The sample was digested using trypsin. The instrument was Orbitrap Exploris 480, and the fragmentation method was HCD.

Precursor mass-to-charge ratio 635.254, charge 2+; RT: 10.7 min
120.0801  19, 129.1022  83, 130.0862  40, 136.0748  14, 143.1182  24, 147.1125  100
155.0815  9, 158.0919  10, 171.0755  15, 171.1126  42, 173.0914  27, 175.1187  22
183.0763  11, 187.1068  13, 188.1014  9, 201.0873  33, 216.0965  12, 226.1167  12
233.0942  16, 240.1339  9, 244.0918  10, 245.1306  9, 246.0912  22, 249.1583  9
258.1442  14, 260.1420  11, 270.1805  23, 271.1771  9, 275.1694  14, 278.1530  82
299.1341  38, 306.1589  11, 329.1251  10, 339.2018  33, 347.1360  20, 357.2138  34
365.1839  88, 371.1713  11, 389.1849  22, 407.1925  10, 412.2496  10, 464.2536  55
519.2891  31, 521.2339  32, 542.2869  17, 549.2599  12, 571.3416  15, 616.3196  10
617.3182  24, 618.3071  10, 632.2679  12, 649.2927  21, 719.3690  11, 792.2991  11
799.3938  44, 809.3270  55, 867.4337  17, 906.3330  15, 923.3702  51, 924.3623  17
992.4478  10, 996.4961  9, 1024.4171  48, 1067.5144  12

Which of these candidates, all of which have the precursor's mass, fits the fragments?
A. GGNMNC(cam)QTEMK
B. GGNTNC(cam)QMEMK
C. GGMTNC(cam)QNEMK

Option C: GGMTNC(cam)QNEMK.

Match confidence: 99%
What each peak is:
mz,ion
147.1125,y1
278.1530,y2
407.1925,y3
521.2339,y4
649.2927,y5
809.3270,y6
923.3702,y7
1024.4171,y8
246.0912,b3
347.1360,b4
129.1022,y1-18
130.0862,y1-17
260.1420,y2-18
389.1849,y3-18
632.2679,y5-17
792.2991,y6-17
906.3330,y7-17
329.1251,b4-18